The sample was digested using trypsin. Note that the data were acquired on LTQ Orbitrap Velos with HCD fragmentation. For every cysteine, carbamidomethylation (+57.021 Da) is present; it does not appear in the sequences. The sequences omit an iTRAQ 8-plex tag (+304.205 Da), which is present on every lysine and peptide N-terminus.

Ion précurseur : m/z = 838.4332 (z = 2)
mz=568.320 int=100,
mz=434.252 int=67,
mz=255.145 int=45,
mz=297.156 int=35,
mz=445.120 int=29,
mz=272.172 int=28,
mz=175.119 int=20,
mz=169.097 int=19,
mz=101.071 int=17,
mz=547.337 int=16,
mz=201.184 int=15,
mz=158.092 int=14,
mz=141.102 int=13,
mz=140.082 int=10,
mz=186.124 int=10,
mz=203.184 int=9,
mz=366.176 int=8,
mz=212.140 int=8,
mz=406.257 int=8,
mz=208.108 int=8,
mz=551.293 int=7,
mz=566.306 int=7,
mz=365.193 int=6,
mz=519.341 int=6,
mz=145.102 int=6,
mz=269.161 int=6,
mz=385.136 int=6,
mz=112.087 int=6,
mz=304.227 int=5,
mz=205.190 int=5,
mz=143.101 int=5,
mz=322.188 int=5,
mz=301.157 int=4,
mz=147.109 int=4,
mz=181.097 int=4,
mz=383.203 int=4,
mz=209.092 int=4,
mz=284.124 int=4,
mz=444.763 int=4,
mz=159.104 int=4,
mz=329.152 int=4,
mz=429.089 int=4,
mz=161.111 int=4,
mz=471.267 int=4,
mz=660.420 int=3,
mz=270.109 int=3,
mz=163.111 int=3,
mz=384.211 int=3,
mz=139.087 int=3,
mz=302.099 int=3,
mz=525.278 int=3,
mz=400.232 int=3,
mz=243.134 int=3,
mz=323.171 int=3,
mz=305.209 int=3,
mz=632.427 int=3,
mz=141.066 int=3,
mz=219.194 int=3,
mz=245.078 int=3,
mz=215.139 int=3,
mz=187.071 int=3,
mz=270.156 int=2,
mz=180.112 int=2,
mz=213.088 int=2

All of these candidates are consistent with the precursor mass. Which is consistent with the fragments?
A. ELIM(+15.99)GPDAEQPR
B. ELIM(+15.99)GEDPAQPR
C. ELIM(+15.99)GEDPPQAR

Candidate B. b and y ions matched to peaks: 6 for A, 8 for B and 6 for C.

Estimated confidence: 0.99
Fragment ions: 175.119 y1, 272.172 y2, 400.232 y3, 471.267 y4, 568.320 y5, 434.252 b1, 547.337 b2, 660.420 b3, 158.092 y1-NH3, 255.145 y2-NH3, 383.203 y3-NH3, 551.293 y5-NH3, 406.257 a1, 519.341 a2, 632.427 a3, 141.102 int PA-CO, 169.097 int PA, 187.071 int GE, 213.088 int DP, 245.078 int ED, 284.124 int DPA, 297.156 int PAQ, 302.099 int GED, 101.071 Imm-Q, 112.087 Imm-R-NH3, 305.209 whole tag